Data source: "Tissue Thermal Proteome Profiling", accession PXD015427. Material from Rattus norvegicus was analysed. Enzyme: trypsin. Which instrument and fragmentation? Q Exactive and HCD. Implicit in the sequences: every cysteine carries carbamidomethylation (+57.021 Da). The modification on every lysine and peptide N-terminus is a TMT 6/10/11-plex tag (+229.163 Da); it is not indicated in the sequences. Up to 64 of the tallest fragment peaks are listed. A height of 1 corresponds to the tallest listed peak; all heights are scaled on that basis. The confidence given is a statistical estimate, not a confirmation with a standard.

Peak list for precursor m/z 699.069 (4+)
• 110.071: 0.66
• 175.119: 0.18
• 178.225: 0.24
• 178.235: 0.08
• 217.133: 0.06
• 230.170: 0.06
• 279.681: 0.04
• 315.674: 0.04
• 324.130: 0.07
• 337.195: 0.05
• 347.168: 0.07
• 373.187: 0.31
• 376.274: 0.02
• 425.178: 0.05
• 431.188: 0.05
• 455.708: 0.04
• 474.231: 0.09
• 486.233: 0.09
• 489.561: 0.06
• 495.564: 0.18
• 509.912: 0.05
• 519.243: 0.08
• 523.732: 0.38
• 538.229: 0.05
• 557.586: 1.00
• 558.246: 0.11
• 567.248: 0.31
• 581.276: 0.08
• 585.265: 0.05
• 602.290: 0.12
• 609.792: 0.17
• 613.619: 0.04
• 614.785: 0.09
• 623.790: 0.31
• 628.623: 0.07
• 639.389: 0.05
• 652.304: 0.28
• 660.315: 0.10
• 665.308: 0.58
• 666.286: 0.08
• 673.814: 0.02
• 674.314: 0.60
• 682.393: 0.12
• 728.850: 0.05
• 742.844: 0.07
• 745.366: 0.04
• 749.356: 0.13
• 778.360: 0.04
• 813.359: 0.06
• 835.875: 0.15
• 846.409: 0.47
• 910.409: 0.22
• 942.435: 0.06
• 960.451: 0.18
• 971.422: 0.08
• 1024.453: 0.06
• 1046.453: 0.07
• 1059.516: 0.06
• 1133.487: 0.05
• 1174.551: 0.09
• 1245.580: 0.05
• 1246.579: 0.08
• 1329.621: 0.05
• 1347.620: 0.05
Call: ERDDGEDSLTHADVNPFQTM(ox)DR (0.99)
PTMs: oxidation on M20
Formula: C111[13C]4H178N33[15N]O45S
Explained intensity: 80%
Backbone bonds with an ion: 15 of 21
From protein: Myeloid leukemia factor 1 (Predicted), isoform CRA_b (Mlf1, A6J5L3)
Location: 56-77
Organism: Rattus norvegicus
Precursor neutral mass: 2792.247 Da
Residues whose order the peaks leave open: E1-D3, G5-D7, T19-D21
Peak identities: 110.07 [imm(H)] | 175.12 [y1] | 230.17 [cleaved tag] | 315.67 [b3 2+] | 324.13 [int. HAD] | 373.19 [b4 2+] | 425.18 [int. THAD] | 455.71 [y7 2+] | 474.23 [y4-CH4SO] | 495.56 [b11 3+] | 519.24 [b12 3+] | 523.73 [b7 2+] | 538.23 [y4] | 557.59 [b13 3+] | 558.25 [b8-H2O 2+] | 567.25 [b8 2+] | 602.29 [y5-CH4SO] | 614.79 [b9-H2O 2+] | 623.79 [b9 2+] | 628.62 [b15 3+] | 665.31 [b10-H2O 2+] | 666.29 [y5] | 674.31 [b10 2+] | 742.84 [b11 2+] | 745.37 [b4] | 749.36 [y6-CH4SO] | 778.36 [b12 2+] | 813.36 [y6] | 835.88 [b13 2+] | 846.41 [y7-CH4SO] | 910.41 [y7] | 942.44 [b15 2+] | 960.45 [y8-CH4SO] | 1024.45 [y8] | 1046.45 [b7] | 1059.52 [y9-CH4SO] | 1133.49 [b8] | 1174.55 [y10-CH4SO] | 1245.58 [y11-CH4SO] | 1246.58 [b9] | 1329.62 [b10-H2O] | 1347.62 [b10]